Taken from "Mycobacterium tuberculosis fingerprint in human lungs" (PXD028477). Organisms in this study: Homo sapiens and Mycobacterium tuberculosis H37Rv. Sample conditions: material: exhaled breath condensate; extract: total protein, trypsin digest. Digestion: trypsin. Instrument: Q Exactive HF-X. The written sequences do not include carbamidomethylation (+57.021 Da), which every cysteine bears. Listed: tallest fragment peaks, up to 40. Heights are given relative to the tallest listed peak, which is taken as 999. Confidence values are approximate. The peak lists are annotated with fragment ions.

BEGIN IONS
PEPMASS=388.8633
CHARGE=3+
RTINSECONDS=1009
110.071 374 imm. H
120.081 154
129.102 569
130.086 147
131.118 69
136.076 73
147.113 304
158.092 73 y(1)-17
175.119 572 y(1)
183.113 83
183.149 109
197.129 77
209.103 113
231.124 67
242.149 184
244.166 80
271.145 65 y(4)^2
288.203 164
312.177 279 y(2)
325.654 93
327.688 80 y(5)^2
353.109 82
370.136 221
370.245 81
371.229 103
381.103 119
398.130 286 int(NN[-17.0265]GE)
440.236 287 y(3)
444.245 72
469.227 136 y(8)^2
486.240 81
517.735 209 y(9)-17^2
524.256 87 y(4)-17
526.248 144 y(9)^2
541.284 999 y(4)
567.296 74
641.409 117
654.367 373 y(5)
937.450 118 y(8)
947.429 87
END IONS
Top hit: LNN[-17.0265]GEITQHR 0.70
Observed mass: 1163.568 Da